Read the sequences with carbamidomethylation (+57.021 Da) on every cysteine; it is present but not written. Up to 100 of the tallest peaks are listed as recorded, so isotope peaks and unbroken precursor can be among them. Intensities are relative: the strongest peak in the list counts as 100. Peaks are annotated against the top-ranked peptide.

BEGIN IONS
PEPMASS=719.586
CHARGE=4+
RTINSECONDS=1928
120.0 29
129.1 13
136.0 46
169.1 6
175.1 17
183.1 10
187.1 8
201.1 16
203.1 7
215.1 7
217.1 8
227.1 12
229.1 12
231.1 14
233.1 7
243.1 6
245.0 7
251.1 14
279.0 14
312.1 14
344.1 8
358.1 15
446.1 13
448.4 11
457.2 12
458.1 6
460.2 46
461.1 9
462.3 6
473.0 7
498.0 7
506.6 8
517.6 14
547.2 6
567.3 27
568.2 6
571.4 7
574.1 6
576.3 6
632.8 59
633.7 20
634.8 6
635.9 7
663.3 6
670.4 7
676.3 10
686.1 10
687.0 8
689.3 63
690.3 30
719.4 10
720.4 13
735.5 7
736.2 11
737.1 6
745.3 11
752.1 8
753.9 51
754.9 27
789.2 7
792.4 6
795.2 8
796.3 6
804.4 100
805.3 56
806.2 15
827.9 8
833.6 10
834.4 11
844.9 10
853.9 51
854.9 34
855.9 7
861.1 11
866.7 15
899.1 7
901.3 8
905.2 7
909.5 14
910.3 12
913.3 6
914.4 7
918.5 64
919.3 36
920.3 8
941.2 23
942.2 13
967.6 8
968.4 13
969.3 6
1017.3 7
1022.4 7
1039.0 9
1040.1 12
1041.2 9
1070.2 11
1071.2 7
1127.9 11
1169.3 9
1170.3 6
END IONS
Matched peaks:
120.0: imm. F
136.0: imm. Y
175.1: y1
251.1: a2
279.0: b2
446.1: y3
460.2: y7++
567.3: y9++
632.8: y10++
676.3: b12-H2O++
689.3: y11++
753.9: y12++
804.4: y13++
844.9: y14-H2O++
853.9: y14++
909.5: y15-H2O++
918.5: y15++
941.2: b8
942.2: b8 iso1
968.4: y16++
1017.3: y8-NH3
1022.4: b9-H2O
1070.2: y18++
1127.9: y19++
1169.3: b10
1170.3: b10 iso1
First choice: YDTNKDGFVEVTELMVDMNLDRDR
Posterior probability: 99%
Next best: n/a
PTMs: none | Molecular formula: C121H191N33O44S2 | Monoisotopic mass: 2874.3164 Da | Bond coverage: 14 of 23 | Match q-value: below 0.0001 | Taxon: Drosophila melanogaster | Observed mass: 2874.315 Da

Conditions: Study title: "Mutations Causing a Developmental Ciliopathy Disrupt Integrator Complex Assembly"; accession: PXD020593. Species in the dataset: Drosophila melanogaster and Homo sapiens. The sample: strain: S2. Digested with trypsin. The spectra were recorded on Orbitrap Fusion. Low-resolution MS/MS; allow 0.5 m/z on fragment masses.